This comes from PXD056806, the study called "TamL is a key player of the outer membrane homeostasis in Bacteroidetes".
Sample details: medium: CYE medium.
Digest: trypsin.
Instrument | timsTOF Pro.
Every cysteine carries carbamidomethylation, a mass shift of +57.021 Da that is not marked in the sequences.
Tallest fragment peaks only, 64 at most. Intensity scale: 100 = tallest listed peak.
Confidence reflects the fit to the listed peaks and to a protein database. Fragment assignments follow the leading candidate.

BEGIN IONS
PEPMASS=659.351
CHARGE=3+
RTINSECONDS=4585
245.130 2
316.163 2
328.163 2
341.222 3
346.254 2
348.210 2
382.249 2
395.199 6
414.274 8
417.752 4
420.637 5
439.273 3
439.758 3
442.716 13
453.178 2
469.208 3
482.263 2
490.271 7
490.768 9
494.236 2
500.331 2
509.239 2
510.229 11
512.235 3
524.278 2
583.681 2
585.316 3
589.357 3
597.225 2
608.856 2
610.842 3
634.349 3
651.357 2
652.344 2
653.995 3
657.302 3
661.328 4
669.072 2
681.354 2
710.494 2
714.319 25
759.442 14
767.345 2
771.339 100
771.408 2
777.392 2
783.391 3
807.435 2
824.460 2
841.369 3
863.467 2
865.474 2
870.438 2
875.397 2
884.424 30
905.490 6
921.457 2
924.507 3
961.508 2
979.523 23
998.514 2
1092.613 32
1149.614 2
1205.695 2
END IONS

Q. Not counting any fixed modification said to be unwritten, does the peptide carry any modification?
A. Modifications to report: none.

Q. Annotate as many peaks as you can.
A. internal-PF = 245.130; internal-APF = 316.163; y3 = 395.199; b4 = 414.274; y8²⁺ = 442.716; internal-FTYG = 469.208; b9²⁺ = 490.271; internal-PFTY = 509.239; y4 = 510.229; b13-H2O²⁺ = 651.357; y5 = 657.302; y6 = 714.319; b7 = 759.442; y7 = 771.339; y8 = 884.424; b8-NH3 = 905.490; b9-H2O = 961.508; b9 = 979.523; b10 = 1092.613; b11 = 1205.695

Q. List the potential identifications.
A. KTIAPFTYGILGGFDYGR
Conf.: 99%